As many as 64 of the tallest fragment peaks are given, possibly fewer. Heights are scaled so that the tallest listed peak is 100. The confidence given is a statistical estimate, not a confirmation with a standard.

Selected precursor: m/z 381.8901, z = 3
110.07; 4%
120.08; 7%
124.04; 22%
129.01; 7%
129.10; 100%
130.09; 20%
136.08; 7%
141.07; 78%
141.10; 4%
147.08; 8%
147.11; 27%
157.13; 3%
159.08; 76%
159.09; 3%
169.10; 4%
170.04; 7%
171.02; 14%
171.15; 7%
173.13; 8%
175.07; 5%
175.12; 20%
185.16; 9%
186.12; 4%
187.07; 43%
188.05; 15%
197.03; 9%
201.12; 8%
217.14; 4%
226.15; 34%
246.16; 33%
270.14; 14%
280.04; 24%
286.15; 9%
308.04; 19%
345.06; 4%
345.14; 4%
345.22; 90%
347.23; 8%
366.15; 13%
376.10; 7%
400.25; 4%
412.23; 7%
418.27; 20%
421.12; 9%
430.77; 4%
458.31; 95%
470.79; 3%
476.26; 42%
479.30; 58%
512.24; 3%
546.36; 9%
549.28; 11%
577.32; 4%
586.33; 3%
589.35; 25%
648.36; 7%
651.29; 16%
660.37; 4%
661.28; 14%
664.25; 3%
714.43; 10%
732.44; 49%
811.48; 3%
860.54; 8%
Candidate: GEPKWKASLK
Match confidence: very strong
Modified residues: none
Molecular formula: C53H86N14O14
Error: +3.2 ppm
Explained intensity: 38%
Taxon: Homo sapiens
Stretches of unproven order: G1-E2, S8-L9
Marked peaks: y1-H2O 129.10, y1-NH3 130.09, y1 147.11, a2 159.08, imm W 159.09, b2 187.07, y4-NH3^2+ 201.12, y3 347.23, y4-H2O 400.25, internal-PKW 412.23, y4 418.27, y7^2+ 430.77, y8-NH3^2+ 470.79, y8^2+ 479.30, y5 546.36, y6-H2O 714.43, y6 732.44, y7 860.54

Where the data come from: The sample was taken from Homo sapiens. Proteolysis: trypsin. Acquired with HCD fragmentation.